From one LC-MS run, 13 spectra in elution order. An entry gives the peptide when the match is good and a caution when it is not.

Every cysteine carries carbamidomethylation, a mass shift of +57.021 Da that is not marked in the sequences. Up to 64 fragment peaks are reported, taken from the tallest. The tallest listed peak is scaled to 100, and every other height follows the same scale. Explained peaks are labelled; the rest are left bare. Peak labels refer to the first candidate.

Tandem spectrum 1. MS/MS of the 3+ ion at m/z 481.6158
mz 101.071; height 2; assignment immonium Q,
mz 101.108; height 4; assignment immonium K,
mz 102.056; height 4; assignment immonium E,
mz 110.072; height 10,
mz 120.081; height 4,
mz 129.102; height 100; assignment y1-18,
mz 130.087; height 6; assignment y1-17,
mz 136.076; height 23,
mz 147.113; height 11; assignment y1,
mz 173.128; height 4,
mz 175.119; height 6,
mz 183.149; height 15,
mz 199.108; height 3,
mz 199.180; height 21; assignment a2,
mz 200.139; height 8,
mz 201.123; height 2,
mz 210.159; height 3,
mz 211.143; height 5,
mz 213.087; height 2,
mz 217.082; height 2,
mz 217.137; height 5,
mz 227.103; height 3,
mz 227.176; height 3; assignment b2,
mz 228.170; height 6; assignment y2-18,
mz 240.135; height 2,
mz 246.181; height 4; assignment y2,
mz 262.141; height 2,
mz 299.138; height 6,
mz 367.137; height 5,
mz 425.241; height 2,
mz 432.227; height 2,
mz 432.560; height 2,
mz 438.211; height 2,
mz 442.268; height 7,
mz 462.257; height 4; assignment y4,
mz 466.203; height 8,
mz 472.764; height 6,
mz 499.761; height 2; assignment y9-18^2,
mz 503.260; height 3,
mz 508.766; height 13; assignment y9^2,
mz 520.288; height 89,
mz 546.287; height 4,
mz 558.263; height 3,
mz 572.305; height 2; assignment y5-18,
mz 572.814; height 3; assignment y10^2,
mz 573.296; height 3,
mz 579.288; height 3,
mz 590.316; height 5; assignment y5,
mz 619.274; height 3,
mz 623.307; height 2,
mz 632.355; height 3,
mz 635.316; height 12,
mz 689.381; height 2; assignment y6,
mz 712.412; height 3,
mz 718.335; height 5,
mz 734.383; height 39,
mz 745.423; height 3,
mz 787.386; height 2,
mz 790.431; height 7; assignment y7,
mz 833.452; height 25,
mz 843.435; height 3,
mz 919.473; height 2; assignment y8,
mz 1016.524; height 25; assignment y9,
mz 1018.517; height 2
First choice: LIAKPETVQSEVK picked at isotope +1
Conf.: 99%
PTMs: none
Bond coverage: 10 of 12

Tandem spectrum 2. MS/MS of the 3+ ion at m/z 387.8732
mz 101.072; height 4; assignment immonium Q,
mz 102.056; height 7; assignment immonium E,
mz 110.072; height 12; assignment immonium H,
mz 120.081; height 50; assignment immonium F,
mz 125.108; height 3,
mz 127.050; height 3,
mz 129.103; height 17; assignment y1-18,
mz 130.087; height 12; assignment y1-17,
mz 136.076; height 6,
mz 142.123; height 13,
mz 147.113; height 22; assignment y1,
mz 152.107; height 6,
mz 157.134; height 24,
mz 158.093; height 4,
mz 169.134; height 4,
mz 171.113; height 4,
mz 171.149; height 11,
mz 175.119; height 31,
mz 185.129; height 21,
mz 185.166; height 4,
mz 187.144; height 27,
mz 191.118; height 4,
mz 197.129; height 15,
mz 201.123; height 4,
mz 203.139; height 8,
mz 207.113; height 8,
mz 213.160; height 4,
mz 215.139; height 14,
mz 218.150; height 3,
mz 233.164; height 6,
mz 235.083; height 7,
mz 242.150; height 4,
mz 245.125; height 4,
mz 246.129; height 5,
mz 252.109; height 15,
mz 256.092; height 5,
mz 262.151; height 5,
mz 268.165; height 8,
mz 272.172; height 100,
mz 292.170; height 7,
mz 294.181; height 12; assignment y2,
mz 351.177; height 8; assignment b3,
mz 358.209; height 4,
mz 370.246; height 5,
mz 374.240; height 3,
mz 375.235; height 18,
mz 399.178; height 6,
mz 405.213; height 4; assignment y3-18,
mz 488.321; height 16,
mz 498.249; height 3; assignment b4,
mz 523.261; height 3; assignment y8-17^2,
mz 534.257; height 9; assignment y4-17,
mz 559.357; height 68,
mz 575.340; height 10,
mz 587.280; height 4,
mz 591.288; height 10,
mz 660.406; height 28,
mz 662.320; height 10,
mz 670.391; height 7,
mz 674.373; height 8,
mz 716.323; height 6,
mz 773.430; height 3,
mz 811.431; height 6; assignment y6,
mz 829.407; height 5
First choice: VNHFIQEFK
Conf.: 75%

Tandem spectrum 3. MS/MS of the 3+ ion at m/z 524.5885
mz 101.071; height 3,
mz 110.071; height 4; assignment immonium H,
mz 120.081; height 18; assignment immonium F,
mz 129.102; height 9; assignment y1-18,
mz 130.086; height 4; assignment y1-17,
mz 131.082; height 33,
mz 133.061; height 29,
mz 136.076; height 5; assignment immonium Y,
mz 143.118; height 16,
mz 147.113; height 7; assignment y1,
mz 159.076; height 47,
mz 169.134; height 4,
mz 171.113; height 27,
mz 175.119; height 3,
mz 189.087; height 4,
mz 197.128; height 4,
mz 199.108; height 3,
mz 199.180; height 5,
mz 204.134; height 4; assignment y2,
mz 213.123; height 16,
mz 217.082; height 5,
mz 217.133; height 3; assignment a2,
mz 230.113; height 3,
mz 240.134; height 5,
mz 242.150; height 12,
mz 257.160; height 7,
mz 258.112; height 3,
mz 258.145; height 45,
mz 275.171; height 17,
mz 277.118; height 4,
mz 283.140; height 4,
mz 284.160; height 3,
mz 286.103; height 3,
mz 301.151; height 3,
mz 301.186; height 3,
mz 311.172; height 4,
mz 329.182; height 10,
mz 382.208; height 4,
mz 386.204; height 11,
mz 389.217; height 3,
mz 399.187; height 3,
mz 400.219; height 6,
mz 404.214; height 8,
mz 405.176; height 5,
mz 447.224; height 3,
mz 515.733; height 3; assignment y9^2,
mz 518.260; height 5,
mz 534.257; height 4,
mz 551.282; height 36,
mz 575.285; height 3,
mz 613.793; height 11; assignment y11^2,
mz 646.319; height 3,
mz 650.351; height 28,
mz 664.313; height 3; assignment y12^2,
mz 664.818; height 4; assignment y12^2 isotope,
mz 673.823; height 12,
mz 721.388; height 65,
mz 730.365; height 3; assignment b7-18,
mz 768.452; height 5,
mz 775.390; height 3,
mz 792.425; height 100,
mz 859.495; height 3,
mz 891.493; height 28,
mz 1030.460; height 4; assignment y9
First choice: FPTPVS[Dehydrated]HNDDLYGK
Conf.: 20%
Lower-ranked matches: FPTPVSHND[Dehydrated]DLYGK - 10%; FPTPVSHNDD[Dehydrated]LYGK - 10%
These differ only in where the modification sits.

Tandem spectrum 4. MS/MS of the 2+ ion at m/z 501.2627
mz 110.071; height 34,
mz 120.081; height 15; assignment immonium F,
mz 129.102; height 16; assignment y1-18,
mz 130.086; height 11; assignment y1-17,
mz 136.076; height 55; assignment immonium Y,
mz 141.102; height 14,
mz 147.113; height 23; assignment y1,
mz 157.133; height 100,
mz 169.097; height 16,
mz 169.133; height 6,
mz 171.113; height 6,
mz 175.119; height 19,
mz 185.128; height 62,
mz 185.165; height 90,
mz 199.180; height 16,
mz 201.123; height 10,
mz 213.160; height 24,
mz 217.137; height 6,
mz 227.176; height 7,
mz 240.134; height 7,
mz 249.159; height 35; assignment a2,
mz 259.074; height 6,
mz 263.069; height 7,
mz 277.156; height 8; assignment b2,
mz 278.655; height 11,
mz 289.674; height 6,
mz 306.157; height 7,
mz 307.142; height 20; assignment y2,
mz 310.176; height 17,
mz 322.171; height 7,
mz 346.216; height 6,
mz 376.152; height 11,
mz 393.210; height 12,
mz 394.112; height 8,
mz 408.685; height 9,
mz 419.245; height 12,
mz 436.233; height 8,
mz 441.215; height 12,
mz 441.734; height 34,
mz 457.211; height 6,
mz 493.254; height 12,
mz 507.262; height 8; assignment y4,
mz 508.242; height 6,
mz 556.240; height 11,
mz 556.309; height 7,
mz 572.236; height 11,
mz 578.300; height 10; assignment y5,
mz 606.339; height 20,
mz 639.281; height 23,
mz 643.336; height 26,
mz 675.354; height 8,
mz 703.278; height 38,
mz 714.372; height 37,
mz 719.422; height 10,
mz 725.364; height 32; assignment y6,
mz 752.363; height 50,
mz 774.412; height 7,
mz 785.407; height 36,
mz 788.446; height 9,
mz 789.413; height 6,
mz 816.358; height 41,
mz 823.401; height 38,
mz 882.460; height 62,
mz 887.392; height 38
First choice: LYFASLCK
Conf.: 80%

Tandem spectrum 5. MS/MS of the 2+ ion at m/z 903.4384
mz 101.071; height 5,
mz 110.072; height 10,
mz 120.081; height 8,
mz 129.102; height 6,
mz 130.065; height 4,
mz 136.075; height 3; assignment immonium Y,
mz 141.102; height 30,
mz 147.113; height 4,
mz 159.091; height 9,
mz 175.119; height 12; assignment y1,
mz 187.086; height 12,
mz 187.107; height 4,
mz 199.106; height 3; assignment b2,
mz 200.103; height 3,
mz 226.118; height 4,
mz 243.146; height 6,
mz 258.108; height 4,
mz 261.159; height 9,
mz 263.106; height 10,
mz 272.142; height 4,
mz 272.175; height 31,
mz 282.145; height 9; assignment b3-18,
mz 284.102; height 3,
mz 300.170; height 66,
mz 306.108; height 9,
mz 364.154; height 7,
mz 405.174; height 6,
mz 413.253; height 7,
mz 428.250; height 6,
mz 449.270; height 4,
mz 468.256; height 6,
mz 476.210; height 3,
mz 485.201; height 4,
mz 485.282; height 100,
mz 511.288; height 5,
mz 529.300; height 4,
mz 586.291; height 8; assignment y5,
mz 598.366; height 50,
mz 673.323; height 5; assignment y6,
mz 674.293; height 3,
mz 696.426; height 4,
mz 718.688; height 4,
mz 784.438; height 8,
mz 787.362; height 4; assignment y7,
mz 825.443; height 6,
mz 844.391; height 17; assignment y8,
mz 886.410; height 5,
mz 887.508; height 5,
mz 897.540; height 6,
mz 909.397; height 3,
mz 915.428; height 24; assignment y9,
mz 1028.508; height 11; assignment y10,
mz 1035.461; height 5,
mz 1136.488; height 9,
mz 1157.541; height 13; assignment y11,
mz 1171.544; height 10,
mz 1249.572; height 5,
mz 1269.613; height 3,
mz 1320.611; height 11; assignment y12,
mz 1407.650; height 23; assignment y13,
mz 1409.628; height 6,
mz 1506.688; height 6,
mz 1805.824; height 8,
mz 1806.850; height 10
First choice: PTTVSYEIAGNSPNAER
Conf.: 99%
PTMs: none
Bond coverage: 11 of 16

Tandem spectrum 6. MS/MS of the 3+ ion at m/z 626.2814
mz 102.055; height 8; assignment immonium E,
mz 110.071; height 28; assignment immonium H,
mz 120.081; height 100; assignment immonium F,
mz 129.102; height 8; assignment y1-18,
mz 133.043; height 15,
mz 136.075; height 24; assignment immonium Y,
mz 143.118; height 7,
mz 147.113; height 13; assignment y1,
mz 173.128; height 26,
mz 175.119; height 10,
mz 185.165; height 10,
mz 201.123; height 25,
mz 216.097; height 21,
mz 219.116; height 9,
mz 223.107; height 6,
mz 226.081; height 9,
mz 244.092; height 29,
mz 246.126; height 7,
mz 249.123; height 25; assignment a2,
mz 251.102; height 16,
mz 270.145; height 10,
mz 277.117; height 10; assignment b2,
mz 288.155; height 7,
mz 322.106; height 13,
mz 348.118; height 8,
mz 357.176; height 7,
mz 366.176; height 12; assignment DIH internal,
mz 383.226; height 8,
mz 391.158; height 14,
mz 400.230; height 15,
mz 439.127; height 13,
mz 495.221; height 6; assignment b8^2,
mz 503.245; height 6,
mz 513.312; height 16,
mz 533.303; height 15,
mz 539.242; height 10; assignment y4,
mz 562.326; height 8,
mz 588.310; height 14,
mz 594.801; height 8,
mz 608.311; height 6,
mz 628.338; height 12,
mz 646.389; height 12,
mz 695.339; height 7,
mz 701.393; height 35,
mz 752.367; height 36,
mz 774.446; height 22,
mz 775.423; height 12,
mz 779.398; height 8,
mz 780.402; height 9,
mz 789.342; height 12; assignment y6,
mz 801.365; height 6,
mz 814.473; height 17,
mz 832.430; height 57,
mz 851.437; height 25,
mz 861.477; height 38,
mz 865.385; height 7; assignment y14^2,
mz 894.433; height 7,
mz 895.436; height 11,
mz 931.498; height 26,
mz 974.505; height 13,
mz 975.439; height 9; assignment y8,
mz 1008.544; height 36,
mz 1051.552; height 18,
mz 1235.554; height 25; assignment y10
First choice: FEDIHPYSVSYSW[Trp->Kynurenin]DK
Conf.: 70%

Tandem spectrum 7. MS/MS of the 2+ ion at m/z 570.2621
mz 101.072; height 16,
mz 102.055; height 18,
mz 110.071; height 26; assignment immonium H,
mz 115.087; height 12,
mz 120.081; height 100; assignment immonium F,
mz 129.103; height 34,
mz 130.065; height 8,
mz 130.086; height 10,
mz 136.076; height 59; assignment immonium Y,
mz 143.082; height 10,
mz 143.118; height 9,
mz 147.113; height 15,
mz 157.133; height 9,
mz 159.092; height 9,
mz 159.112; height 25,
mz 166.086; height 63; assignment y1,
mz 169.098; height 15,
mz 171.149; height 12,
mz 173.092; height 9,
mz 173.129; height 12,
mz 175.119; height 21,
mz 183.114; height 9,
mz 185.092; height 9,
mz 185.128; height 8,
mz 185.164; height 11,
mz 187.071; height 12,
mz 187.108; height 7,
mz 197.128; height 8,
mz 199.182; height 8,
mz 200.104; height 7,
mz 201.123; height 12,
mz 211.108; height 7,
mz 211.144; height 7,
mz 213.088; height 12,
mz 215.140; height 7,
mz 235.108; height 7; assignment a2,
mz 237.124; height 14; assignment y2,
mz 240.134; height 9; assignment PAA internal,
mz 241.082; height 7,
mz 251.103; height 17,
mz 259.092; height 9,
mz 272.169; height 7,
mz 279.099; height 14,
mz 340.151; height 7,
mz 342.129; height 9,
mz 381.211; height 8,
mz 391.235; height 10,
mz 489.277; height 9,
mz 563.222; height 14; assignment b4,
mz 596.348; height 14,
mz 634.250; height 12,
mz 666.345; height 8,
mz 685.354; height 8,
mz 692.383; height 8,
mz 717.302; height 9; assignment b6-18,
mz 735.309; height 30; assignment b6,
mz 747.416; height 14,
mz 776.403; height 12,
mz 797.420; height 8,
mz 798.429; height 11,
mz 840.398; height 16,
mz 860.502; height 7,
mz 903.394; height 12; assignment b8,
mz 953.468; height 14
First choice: DFYHATPAAF
Conf.: 99%
PTMs: none
Bond coverage: 4 of 9

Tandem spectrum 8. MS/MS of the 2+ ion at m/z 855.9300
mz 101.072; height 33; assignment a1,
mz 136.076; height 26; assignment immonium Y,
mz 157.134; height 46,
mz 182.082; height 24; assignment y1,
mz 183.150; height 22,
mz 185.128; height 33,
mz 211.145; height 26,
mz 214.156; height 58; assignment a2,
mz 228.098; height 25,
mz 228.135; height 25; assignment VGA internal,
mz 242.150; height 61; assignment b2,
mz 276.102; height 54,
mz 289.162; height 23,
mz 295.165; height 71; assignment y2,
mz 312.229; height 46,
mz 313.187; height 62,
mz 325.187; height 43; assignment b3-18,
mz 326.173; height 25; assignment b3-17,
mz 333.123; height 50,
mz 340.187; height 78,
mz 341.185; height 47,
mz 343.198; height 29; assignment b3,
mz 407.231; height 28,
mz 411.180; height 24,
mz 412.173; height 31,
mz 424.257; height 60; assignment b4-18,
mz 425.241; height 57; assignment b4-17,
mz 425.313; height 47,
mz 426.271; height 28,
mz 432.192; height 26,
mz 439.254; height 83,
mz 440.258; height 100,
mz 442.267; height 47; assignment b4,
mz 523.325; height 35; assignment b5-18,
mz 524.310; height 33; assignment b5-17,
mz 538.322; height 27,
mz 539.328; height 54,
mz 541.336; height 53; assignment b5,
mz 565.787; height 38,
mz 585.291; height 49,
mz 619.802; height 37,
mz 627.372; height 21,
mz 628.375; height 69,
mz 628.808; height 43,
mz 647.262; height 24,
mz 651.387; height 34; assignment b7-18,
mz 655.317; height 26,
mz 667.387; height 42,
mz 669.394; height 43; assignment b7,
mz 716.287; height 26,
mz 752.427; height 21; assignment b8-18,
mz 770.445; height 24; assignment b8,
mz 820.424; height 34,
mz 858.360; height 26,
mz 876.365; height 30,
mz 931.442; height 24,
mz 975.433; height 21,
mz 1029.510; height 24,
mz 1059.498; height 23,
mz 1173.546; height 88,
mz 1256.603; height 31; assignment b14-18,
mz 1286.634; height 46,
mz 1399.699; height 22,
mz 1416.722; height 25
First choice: QITVVGATSGDTGSAAIY
Conf.: 99%
PTMs: none
Bond coverage: 8 of 17

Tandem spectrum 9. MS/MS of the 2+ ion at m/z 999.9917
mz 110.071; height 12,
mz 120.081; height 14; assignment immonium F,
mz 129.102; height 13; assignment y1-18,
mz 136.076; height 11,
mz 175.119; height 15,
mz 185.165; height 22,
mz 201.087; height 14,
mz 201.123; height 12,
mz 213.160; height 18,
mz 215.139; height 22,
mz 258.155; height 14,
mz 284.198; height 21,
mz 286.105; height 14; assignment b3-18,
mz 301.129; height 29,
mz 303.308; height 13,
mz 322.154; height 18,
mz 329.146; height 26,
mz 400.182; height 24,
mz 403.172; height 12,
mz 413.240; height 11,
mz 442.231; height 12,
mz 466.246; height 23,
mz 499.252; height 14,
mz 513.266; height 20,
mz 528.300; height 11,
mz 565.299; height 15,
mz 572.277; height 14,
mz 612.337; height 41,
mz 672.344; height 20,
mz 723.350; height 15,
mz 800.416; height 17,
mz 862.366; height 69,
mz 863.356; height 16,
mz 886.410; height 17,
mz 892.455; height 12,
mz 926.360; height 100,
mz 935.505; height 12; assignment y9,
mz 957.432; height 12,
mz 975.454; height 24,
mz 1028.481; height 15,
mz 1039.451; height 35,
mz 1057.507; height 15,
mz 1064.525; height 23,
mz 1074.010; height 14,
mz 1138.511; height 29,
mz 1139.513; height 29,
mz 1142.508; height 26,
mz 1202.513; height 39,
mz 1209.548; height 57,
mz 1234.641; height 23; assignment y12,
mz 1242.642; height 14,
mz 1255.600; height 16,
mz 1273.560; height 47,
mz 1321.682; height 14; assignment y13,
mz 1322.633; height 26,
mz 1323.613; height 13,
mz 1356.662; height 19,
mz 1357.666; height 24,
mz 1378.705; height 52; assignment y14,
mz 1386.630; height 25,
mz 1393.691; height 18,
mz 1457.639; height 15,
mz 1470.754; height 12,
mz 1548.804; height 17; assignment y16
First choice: SSEFGLGSGIETESLSTGLK
Conf.: 80%

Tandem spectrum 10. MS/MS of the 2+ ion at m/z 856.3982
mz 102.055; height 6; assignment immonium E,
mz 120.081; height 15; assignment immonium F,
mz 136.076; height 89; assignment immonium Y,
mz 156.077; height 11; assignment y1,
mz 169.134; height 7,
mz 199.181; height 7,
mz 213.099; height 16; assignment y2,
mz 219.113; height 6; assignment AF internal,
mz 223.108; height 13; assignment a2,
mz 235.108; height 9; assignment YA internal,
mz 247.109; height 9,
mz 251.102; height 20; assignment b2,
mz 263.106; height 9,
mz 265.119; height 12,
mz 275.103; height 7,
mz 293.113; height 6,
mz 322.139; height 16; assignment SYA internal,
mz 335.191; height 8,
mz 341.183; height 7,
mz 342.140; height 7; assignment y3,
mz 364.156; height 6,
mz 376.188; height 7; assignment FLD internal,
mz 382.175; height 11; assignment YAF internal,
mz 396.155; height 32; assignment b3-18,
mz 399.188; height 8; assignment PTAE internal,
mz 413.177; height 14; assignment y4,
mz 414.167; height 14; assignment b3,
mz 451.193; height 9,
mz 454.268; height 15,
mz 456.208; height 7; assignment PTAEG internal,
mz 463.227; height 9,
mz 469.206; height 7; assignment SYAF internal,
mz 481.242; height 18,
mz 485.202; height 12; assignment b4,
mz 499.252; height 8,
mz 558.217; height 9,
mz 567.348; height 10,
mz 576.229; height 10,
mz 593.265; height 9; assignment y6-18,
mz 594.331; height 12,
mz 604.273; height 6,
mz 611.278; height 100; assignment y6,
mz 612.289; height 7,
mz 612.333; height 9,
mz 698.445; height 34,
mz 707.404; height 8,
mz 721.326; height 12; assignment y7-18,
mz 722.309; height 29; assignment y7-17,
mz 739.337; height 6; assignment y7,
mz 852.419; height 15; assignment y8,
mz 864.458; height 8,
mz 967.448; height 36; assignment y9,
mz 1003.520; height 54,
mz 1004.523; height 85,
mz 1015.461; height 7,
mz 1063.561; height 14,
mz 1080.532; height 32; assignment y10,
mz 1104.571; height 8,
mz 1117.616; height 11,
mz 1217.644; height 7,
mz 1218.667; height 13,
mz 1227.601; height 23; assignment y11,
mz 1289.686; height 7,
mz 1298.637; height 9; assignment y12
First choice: YSYAFLDIQPTAEGH
Conf.: 99%
PTMs: none
Bond coverage: 12 of 14

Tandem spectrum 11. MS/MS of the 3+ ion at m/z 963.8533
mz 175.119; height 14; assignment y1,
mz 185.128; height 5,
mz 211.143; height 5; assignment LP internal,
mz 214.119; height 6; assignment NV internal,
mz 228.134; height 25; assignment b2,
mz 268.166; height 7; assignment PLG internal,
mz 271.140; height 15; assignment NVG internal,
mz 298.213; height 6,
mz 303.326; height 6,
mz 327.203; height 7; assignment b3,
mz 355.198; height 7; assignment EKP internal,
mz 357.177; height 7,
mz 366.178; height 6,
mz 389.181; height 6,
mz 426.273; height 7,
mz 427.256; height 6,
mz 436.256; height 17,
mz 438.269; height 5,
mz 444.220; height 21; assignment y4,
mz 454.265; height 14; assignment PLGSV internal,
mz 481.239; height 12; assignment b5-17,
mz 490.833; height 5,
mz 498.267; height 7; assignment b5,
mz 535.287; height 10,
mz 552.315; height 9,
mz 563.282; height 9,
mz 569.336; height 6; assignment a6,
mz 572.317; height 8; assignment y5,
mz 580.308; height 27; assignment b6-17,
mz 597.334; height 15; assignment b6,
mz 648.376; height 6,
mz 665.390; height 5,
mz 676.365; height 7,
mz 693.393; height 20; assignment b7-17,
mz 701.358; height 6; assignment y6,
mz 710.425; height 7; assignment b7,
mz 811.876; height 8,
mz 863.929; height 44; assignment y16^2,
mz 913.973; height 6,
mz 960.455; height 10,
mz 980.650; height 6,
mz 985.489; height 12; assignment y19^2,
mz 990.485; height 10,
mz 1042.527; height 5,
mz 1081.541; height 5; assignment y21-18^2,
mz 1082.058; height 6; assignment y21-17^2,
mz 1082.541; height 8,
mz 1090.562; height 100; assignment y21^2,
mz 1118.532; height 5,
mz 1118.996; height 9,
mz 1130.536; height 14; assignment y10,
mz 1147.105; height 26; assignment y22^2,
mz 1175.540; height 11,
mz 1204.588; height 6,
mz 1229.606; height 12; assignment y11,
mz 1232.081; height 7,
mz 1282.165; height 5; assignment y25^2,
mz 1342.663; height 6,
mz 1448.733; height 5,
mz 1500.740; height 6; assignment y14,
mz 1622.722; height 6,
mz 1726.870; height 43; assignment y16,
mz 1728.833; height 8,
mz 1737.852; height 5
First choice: LNVGNVLPLGSVPEGTIVSNVEEKPGDR
Conf.: 99%
PTMs: none
Bond coverage: 14 of 27

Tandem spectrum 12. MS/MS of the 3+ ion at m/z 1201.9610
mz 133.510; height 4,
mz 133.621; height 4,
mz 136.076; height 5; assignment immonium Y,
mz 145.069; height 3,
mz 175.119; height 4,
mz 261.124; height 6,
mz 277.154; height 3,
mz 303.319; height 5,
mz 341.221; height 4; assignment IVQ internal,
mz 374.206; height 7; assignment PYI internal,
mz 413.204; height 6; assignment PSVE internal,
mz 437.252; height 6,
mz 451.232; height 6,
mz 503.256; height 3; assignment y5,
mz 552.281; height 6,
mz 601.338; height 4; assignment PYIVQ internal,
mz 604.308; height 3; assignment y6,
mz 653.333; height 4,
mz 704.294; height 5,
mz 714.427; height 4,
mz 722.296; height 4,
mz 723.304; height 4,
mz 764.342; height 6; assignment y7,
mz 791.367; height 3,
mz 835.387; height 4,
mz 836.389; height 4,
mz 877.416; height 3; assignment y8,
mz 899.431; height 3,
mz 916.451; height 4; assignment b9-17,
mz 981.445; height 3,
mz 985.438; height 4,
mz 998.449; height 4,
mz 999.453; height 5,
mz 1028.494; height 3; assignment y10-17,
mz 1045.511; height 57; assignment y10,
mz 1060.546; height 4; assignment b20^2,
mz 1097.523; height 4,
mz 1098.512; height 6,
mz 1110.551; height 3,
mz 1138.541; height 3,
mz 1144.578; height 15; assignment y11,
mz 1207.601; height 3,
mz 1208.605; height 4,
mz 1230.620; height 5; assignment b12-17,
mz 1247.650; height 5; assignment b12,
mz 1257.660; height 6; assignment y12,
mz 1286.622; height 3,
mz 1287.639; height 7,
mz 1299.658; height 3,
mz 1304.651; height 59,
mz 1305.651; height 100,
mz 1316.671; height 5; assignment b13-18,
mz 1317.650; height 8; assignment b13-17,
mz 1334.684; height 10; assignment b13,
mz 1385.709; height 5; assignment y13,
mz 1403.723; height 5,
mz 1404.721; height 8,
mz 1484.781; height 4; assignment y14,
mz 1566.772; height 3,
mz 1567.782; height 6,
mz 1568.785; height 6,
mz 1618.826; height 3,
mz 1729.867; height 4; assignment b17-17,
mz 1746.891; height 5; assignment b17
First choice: QAVAHIANQSNLSPSVEPYIVQLVPAICTNAGNK
Conf.: 90%
PTMs: only the fixed ones
Bond coverage: 12 of 33

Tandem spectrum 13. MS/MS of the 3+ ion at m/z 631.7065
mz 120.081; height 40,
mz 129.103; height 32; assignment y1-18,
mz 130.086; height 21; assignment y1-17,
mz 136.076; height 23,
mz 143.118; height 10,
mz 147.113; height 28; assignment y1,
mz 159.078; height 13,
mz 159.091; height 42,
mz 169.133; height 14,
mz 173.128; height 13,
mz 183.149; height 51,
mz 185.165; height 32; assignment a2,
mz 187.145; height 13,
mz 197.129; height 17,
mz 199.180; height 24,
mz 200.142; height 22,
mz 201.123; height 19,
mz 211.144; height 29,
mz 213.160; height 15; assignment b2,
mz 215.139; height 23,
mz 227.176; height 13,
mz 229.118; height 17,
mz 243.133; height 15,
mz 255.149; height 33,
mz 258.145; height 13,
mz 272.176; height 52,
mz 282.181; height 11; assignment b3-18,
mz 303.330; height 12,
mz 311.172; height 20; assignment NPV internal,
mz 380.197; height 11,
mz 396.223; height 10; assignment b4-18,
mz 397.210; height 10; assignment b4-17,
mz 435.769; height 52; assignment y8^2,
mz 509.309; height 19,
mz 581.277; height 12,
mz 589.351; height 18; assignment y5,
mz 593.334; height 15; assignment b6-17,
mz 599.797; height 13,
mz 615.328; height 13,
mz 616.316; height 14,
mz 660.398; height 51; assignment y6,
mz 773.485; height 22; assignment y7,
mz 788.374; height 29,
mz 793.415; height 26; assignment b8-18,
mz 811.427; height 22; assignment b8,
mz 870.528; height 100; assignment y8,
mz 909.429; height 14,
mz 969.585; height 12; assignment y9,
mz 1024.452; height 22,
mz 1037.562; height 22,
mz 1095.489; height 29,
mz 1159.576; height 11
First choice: VISNPVNSLVPIAVETLK
Conf.: 90%
PTMs: none
Bond coverage: 8 of 17

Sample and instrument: Digestion was done with trypsin. MS/MS fragmentation: HCD.